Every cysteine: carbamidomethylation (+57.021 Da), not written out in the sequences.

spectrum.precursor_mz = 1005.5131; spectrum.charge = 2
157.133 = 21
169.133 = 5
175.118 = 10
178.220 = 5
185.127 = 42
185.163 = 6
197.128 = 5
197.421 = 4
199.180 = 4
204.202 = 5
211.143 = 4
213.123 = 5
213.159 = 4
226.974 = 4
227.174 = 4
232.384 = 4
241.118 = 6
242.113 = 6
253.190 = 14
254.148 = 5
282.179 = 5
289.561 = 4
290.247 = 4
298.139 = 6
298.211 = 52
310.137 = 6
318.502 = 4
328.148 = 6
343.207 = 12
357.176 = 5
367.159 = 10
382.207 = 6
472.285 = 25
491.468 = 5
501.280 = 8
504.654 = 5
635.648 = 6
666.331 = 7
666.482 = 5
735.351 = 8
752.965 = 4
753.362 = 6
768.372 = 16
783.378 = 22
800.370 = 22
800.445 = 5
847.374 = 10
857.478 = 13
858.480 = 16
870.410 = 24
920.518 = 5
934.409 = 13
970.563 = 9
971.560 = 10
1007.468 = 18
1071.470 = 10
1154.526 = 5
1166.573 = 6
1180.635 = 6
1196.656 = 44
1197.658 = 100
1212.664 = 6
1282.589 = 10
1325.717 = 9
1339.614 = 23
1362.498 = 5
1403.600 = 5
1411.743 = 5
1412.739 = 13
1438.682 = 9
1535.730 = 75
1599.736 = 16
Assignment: ALILPVGGAFHSPM(ox)MEPAR [50%]; else ALILPVGGAFHSPMM(ox)EPAR [45%]
These differ only in where the modification sits.
Observed mass: 2009.012 Da
What each peak is (top candidate): 175.118 is y1, 343.207 is y3, 847.374 is y7, 934.409 is y8, 1071.470 is y9, 1403.600 is y13, 1599.736 is y15, 800.370 is y15++, 185.127 is b2, 298.211 is b3, 783.378 is y7-CH4SO, 870.410 is y8-CH4SO, 1007.468 is y9-CH4SO, 1282.589 is y12-CH4SO, 1339.614 is y13-CH4SO, 1438.682 is y14-CH4SO, 1535.730 is y15-CH4SO, 768.372 is y15-CH4SO++, 157.133 is a2, 254.148 is int(PVG), 298.139 is int(EPA), 382.207 is int(PVGGA)

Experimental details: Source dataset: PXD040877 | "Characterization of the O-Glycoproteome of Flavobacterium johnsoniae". Organism(s): Flavobacterium johnsoniae UW101. Experimental condition: strain: UW101; material: soluble fraction; extract: SDS-PAGE gel bands, trypsin digest. Enzyme used for proteolysis: trypsin. Recorded on Orbitrap Fusion Lumos.